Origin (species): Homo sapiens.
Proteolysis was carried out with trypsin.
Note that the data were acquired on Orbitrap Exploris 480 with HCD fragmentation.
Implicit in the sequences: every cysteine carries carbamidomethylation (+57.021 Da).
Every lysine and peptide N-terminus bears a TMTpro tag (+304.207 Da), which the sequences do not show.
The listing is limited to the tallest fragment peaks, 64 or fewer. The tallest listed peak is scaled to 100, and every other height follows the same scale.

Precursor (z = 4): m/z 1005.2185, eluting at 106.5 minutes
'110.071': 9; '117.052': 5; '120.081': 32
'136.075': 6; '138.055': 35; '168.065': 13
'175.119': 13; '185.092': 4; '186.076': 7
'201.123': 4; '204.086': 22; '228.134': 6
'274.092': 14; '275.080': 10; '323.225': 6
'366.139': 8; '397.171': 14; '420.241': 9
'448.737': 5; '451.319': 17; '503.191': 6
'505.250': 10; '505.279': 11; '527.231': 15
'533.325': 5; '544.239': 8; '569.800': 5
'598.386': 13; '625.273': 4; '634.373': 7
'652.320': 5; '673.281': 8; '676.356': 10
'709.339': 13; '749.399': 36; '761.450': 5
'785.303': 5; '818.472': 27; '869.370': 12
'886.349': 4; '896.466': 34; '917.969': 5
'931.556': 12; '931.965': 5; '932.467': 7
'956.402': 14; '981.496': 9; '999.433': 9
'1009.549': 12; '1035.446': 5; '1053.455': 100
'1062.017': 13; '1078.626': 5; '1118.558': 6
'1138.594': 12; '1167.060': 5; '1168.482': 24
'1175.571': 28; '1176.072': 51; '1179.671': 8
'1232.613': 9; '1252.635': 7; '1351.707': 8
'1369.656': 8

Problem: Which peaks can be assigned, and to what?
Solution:
* 175.119 = y1
* 505.250 = y4
* 652.320 = y5
* 709.339 = y6
* 869.370 = y7
* 956.402 = y8
* 1053.455 = y9
* 527.231 = y9++
* 1168.482 = y10
* 420.241 = b1
* 533.325 = b2
* 634.373 = b3
* 749.399 = b4
* 896.466 = b5
* 1009.549 = b6
* 1138.594 = b7
* 1252.635 = b8
* 1351.707 = b9
* 931.965 = b13++
* 981.496 = b14++
* 1175.571 = b17++
* 1035.446 = y9-H2O
* 1167.060 = b17-NH3++
* 185.092 = internal-PS
* 228.134 = internal-NI
* 275.080 = internal-CN
* 503.191 = internal-DICN
* 110.071 = imm. H
* 120.081 = imm. F
* 932.467 = b13++ iso1
* 1176.072 = b17++ iso1

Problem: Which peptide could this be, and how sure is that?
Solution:
* DLTDFLENVLTCHVCLDICNIDPSCGFGSWR: near certain, 99%